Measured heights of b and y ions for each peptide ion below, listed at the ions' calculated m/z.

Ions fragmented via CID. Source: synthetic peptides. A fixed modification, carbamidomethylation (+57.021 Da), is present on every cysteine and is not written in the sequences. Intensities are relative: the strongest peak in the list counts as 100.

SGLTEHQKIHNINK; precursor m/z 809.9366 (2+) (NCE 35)
'261.156': 14 [y2+]
'359.193': 3 [b4+]
'374.240': 10 [y3+]
'377.180': 1 [b7++]
'441.227': 1 [b8++]
'488.235': 43 [b5+]
'488.283': 43 [y4+]
'566.299': 23 [b10++]
'566.323': 23 [y9++]
'623.320': 16 [b11++]
'625.294': 87 [b6+]
'625.342': 87 [y5+]
'630.844': 7 [y10++]
'679.862': 56 [b12++]
'681.368': 20 [y11++]
'736.884': 100 [b13++]
'738.426': 61 [y6+]
'753.353': 44 [b7+]
'766.421': 8 [y13++]
'866.521': 31 [y7+]
'881.448': 32 [b8+]
'994.532': 51 [b9+]
'994.579': 51 [y8+]
'1131.591': 71 [b10+]
'1131.638': 71 [y9+]
'1245.633': 23 [b11+]
'1260.681': 8 [y10+]
'1358.718': 33 [b12+]
'1361.728': 4 [y11+]
'1472.760': 2 [b13+]
'1474.812': 1 [y12+]

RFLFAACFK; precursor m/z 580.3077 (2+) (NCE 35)
'263.128': 1 [y4++]
'294.181': 36 [y2+]
'304.177': 3 [b2+]
'318.187': 2 [b5++]
'353.705': 9 [b6++]
'372.181': 1 [y6++]
'417.261': 10 [b3+]
'433.721': 5 [b7++]
'454.212': 31 [y3+]
'502.257': 1 [y8++]
'507.255': 2 [b8++]
'525.249': 27 [y4+]
'564.329': 23 [b4+]
'596.286': 14 [y5+]
'635.366': 34 [b5+]
'706.404': 61 [b6+]
'743.354': 12 [y6+]
'856.439': 8 [y7+]
'866.434': 100 [b7+]
'1003.507': 20 [y8+]
'1013.503': 67 [b8+]

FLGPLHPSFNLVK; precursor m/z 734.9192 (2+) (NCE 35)
'246.181': 5 [y2+]
'261.160': 8 [b2+]
'318.181': 2 [b3+]
'333.192': 2 [b6++]
'354.208': 3 [y6++]
'359.265': 5 [y3+]
'415.234': 3 [b4+]
'425.235': 2 [b8++]
'471.264': 10 [y8++]
'473.308': 19 [y4+]
'528.318': 10 [b5+]
'555.790': 10 [b10++]
'576.332': 36 [y10++]
'604.843': 100 [y11++]
'612.332': 25 [b11++]
'620.377': 33 [y5+]
'661.385': 20 [y12++]
'665.377': 68 [b6+]
'762.430': 8 [b7+]
'804.461': 95 [y7+]
'849.462': 6 [b8+]
'941.520': 23 [y8+]
'996.530': 9 [b9+]
'1054.604': 10 [y9+]
'1110.573': 9 [b10+]
'1151.657': 6 [y10+]
'1208.679': 19 [y11+]
'1223.657': 16 [b11+]
'1321.763': 2 [y12+]
'1322.726': 22 [b12+]

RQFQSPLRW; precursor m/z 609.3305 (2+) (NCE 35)
'205.097': 13 [y1+]
'280.651': 2 [b4++]
'285.167': 6 [b2+]
'286.171': 1 [y4++]
'324.167': 2 [b5++]
'361.198': 6 [y2+]
'372.693': 6 [b6++]
'429.235': 2 [b7++]
'432.235': 8 [b3+]
'467.251': 4 [y7++]
'474.282': 3 [y3+]
'507.286': 100 [b8++]
'531.280': 3 [y8++]
'560.294': 31 [b4+]
'571.335': 27 [y4+]
'647.326': 49 [b5+]
'658.367': 15 [y5+]
'744.379': 1 [b6+]
'786.426': 9 [y6+]
'857.463': 48 [b7+]
'933.494': 24 [y7+]
'1013.564': 6 [b8+]
'1061.553': 39 [y8+]

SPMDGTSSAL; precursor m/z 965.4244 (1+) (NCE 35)
'290.171': 1 [y3+]
'316.133': 2 [b3+]
'377.203': 2 [y4+]
'431.159': 21 [b4+]
'478.251': 2 [y5+]
'488.181': 9 [b5+]
'535.272': 10 [y6+]
'589.229': 32 [b6+]
'650.299': 18 [y7+]
'676.261': 21 [b7+]
'763.293': 33 [b8+]
'781.340': 24 [y8+]
'834.330': 100 [b9+]
'878.392': 8 [y9+]

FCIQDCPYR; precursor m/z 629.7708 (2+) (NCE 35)
'298.136': 3 [y4++]
'308.106': 54 [b2+]
'338.182': 5 [y2+]
'419.679': 1 [y6++]
'421.190': 20 [b3+]
'435.235': 36 [y3+]
'476.221': 6 [y7++]
'549.249': 10 [b4+]
'556.237': 21 [y8++]
'595.266': 79 [y4+]
'664.276': 43 [b5+]
'710.293': 47 [y5+]
'824.307': 12 [b6+]
'838.351': 78 [y6+]
'921.359': 2 [b7+]
'951.435': 100 [y7+]
'1084.423': 8 [b8+]
'1111.466': 3 [y8+]

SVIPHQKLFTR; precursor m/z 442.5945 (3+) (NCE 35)
'138.587': 1 [y2++]
'175.119': 2 [y1+]
'187.108': 22 [b2+]
'212.121': 1 [y3++]
'267.655': 1 [b5++]
'268.663': 1 [y4++]
'276.167': 1 [y2+]
'300.192': 9 [b3+]
'331.685': 1 [b6++]
'332.711': 2 [y5++]
'395.732': 1 [b7++]
'396.740': 2 [y6++]
'397.245': 2 [b4+]
'423.235': 6 [y3+]
'452.274': 2 [b8++]
'465.269': 14 [y7++]
'513.796': 100 [y8++]
'525.808': 1 [b9++]
'534.303': 2 [b5+]
'536.319': 3 [y4+]
'570.338': 88 [y9++]
'576.332': 1 [b10++]
'619.872': 3 [y10++]
'662.362': 1 [b6+]
'664.414': 1 [y5+]
'790.457': 1 [b7+]
'792.473': 1 [y6+]
'929.532': 1 [y7+]

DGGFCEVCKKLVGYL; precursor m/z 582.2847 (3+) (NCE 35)
'173.056': 2 [b2+]
'230.077': 4 [b3+]
'295.165': 2 [y2+]
'352.187': 3 [y3+]
'377.146': 5 [b4+]
'410.768': 5 [y7++]
'451.255': 10 [y4+]
'490.784': 6 [y8++]
'527.210': 4 [b9++]
'540.318': 5 [y9++]
'564.339': 36 [y5+]
'591.258': 1 [b10++]
'604.839': 8 [y10++]
'666.219': 3 [b6+]
'684.854': 67 [y11++]
'692.434': 3 [y6+]
'697.334': 6 [b12++]
'725.844': 13 [b13++]
'758.389': 48 [y12++]
'786.899': 54 [y13++]
'807.376': 100 [b14++]
'815.410': 6 [y14++]
'820.529': 10 [y7+]
'925.318': 1 [b8+]
'980.560': 1 [y8+]
'1053.413': 1 [b9+]
'1079.628': 1 [y9+]
'1181.508': 1 [b10+]

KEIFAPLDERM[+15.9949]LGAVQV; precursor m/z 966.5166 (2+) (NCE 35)
'345.213': 2 [y3+]
'371.229': 6 [b3+]
'416.250': 1 [y4+]
'445.250': 1 [y8++]
'473.272': 1 [y5+]
'518.297': 8 [b4+]
'567.285': 1 [y10++]
'586.356': 1 [y6+]
'589.334': 43 [b5+]
'600.325': 1 [b10++]
'672.353': 2 [y12++]
'686.387': 2 [b6+]
'730.384': 5 [b12++]
'733.391': 1 [y7+]
'758.895': 4 [b13++]
'781.406': 1 [y14++]
'794.414': 21 [b14++]
'799.471': 8 [b7+]
'837.948': 4 [y15++]
'843.948': 69 [b15++]
'889.492': 10 [y8+]
'902.469': 6 [y16++]
'907.977': 68 [b16++]
'914.498': 57 [b8+]
'1018.535': 53 [y9+]
'1043.541': 8 [b9+]
'1133.562': 8 [y10+]
'1199.642': 5 [b10+]
'1246.646': 3 [y11+]
'1343.699': 100 [y12+]
'1346.677': 4 [b11+]
'1414.736': 25 [y13+]
'1459.761': 8 [b12+]
'1516.783': 2 [b13+]
'1561.804': 13 [y14+]
'1587.820': 4 [b14+]
'1674.888': 5 [y15+]
'1686.888': 8 [b15+]
'1803.931': 1 [y16+]

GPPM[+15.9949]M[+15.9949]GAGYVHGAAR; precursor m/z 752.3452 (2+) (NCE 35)
'246.156': 14 [y2+]
'252.134': 2 [b3+]
'317.193': 4 [y3+]
'374.215': 37 [y4+]
'387.206': 20 [y7++]
'399.170': 6 [b4+]
'451.236': 2 [y9++]
'479.746': 2 [y10++]
'511.274': 54 [y5+]
'546.205': 22 [b5+]
'553.264': 10 [y11++]
'565.742': 7 [b11++]
'603.227': 23 [b6+]
'610.342': 44 [y6+]
'626.782': 14 [y12++]
'629.771': 29 [b13++]
'665.289': 27 [b14++]
'674.264': 27 [b7+]
'675.308': 100 [y13++]
'723.834': 32 [y14++]
'731.285': 60 [b8+]
'773.405': 11 [y7+]
'830.427': 56 [y8+]
'894.348': 1 [b9+]
'901.464': 19 [y9+]
'958.485': 27 [y10+]
'993.417': 35 [b10+]
'1105.521': 11 [y11+]
'1130.476': 32 [b11+]
'1187.497': 7 [b12+]
'1252.556': 12 [y12+]
'1258.534': 6 [b13+]
'1329.571': 19 [b14+]
'1349.609': 22 [y13+]

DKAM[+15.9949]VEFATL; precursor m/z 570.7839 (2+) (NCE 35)
'233.150': 18 [y2+]
'244.129': 2 [b2+]
'281.139': 1 [b5++]
'304.187': 5 [y3+]
'315.166': 1 [b3+]
'419.194': 1 [b7++]
'451.255': 12 [y4+]
'454.713': 8 [b8++]
'462.202': 10 [b4+]
'505.237': 100 [b9++]
'580.298': 10 [y5+]
'679.366': 9 [y6+]
'690.313': 23 [b6+]
'826.401': 1 [y7+]
'837.381': 18 [b7+]
'897.439': 6 [y8+]
'908.418': 46 [b8+]
'1009.466': 26 [b9+]
'1025.534': 1 [y9+]